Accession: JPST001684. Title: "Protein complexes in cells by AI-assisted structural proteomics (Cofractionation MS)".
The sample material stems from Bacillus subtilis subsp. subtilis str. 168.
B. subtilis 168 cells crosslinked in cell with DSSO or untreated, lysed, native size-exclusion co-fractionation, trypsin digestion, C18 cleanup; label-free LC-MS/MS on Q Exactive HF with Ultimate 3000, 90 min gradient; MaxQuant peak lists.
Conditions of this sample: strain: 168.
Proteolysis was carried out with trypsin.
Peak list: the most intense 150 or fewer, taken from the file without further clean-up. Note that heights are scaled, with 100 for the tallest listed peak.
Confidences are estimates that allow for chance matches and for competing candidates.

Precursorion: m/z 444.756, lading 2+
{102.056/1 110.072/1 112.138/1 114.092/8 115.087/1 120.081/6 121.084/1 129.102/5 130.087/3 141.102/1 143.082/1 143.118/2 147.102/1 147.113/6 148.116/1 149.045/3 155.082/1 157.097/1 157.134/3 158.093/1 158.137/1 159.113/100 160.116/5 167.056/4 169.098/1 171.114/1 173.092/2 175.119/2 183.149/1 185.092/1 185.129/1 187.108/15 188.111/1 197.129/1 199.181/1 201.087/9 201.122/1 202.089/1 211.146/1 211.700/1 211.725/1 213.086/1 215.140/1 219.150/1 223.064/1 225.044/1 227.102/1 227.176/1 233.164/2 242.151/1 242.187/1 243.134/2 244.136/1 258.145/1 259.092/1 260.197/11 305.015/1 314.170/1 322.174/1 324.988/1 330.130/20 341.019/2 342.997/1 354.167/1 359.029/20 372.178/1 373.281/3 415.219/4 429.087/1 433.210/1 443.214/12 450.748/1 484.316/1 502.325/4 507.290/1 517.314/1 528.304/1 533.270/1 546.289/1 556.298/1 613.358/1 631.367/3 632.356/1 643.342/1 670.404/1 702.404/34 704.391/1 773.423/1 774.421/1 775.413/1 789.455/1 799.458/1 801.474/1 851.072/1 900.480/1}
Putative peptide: SVAEEIIK 0.99
Chemical formula: C39H69N9O14 | Monoisotopic mass: 887.4964 Da | Cleavages seen: 7 of 7 | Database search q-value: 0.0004 | Protein's organism: Bacillus subtilis | Residues whose order the peaks leave open: none
Fragment annotation: 147.11 y1+, 260.20 y2+, 373.28 y3+, 502.33 y4+, 631.37 y5+, 702.40 y6+, 801.47 y7+, 187.11 b2+, 258.15 b3+, 129.10 y1-H2O+, 130.09 y1-NH3+, 242.19 y2-H2O+, 484.32 y4-H2O+, 613.36 y5-H2O+, 169.10 b2-H2O+, 159.11 a2+, 143.12 int VA-CO, 171.11 int VA, 173.09 int AE-CO, 199.18 int II-CO, 201.09 int AE, 215.14 int EI-CO, 227.18 int II, 243.13 int EI, 259.09 int EE, 330.13 int AEE, 354.17 int EEI-H2O, 372.18 int EEI, 443.21 int AEEI, 102.06 imm E, 148.12 y1+ iso1, 160.12 a2+ iso1, 188.11 b2+ iso1, 202.09 int AE iso1, 244.14 int EI iso1